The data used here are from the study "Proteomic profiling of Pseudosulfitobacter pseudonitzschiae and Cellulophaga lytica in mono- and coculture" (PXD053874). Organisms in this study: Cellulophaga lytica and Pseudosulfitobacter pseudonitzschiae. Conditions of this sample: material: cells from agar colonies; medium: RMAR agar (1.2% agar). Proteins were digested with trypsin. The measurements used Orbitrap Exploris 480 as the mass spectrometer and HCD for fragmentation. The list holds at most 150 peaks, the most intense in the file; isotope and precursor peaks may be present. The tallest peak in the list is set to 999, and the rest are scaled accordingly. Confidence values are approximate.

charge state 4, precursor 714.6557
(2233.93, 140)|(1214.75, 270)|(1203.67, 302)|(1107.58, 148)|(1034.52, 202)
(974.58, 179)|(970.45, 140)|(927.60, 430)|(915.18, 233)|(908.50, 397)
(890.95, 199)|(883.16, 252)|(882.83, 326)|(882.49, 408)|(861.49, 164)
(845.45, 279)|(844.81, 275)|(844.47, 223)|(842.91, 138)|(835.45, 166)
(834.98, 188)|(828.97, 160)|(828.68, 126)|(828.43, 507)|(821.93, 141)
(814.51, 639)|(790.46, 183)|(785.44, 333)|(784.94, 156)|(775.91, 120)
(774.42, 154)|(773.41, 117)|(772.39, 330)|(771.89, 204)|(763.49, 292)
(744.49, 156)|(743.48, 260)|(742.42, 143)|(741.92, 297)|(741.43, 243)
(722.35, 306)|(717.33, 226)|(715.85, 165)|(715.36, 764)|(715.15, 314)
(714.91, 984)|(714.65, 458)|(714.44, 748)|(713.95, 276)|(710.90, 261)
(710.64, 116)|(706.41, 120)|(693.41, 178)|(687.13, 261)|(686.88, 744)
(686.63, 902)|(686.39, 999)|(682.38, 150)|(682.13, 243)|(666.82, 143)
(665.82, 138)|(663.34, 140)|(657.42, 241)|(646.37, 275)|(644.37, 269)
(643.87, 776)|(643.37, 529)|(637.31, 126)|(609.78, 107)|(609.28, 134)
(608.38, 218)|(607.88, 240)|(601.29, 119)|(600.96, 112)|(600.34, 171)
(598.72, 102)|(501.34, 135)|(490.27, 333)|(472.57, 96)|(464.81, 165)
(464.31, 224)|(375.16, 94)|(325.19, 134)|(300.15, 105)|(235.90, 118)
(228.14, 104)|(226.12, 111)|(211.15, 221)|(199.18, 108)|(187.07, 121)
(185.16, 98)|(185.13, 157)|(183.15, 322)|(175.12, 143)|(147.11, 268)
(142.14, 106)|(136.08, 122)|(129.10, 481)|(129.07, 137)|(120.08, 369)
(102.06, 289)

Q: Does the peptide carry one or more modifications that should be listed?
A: No modification to report.

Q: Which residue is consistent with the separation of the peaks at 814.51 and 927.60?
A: With a residue mass of 113.08, leucine or isoleucine (L/I) matches the gap of 113.09.

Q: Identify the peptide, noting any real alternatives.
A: LPNYNDKLNEEVLVSSLIANKLQLK
ID confidence: 0.99
Other contenders: nothing close

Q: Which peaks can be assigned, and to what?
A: y1 = 147.11; y4 = 501.34; y6 = 743.48; y7 = 814.51; y8 = 927.60; y8^2+ = 464.31; y11 = 1214.75; y11^2+ = 607.88; y12^2+ = 657.42; y14^2+ = 763.49; y22^3+ = 844.47; y23^3+ = 882.49; y24^4+ = 686.39; b2 = 211.15; b3 = 325.19; b6 = 717.33; b10^2+ = 601.29; b11^2+ = 665.82; b13^2+ = 771.89; y1-H2O = 129.10; a2 = 183.15; p^4+ = 714.65; imm E = 102.06; imm Y = 136.08; y8^2+ isotope = 464.81; y11^2+ isotope = 608.38; y24^4+ isotope = 686.63; y24^4+ 2nd isotope = 686.88; y24^4+ 3rd isotope = 687.13; p^4+ isotope = 714.91; p^4+ 2nd isotope = 715.15; y6 isotope = 744.49; b13^2+ isotope = 772.39; y22^3+ isotope = 844.81